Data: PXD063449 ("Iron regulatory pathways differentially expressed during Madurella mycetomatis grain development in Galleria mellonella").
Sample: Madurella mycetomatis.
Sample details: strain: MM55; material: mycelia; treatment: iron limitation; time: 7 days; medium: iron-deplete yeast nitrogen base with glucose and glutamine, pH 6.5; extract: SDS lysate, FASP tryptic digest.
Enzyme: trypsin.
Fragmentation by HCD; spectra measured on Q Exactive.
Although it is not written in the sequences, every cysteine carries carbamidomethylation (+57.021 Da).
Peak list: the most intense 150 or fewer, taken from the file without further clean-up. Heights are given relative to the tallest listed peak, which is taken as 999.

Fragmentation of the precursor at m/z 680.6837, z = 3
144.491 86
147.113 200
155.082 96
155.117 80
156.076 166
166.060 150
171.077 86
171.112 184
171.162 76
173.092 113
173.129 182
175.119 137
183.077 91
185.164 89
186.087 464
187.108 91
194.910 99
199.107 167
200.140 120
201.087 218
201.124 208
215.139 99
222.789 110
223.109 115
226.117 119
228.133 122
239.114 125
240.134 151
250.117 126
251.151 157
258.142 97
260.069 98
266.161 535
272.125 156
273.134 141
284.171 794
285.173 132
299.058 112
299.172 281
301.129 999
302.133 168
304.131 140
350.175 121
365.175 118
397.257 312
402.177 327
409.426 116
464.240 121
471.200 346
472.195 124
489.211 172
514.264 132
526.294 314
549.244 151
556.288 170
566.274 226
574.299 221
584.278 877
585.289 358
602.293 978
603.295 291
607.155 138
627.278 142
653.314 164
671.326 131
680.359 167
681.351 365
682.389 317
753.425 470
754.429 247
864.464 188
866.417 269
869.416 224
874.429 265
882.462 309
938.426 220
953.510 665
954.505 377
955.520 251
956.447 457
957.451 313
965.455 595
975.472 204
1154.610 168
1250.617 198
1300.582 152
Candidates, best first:
* YHTSIPTSSIAEAGVEIHK: almost certain, 99%
Chemical formula: C90H142N24O30 | Calculated mass: 2039.0324 Da | Backbone bonds with an ion: 13 of 18 | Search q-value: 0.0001 | Protein: Dolichyl-diphosphooligosaccharide--protein glycosyltransferase subunit 1 (MMYC01_204573, A0A175W5F8) | Precursor neutral mass: 2039.029 Da | Residues whose order the peaks leave open: Y1-H2, T7-I10, G14-V15
Marked peaks: 147.113 -> y1+, 171.112 -> int PT-CO, 173.092 -> int AE-CO, 173.129 -> int SI-CO, 183.077 -> int AE-H2O, 199.107 -> int PT, 201.087 -> int AE, 201.124 -> int SI, 228.133 -> int AGV, 239.114 -> int HT, 251.151 -> int IH, 266.161 -> y2-H2O+, 272.125 -> int AEA, 273.134 -> a2+, 284.171 -> y2+, 285.173 -> y2+ isotope, 301.129 -> b2+, 302.133 -> b2+ isotope, 350.175 -> b6++, 397.257 -> y3+, 402.177 -> b3+, 471.200 -> b4-H2O+, 489.211 -> b4+, 526.294 -> y4+, 574.299 -> a5+, 584.278 -> b5-H2O+, 602.293 -> b5+, 603.295 -> b5+ isotope, 682.389 -> y6+, 753.425 -> y7+, 754.429 -> y7+ isotope, 864.464 -> y8-H2O+, 869.416 -> b8-H2O+, 882.462 -> y8+, 953.510 -> y9+, 954.505 -> y9+ isotope, 956.447 -> b9-H2O+, 957.451 -> b9-H2O+ isotope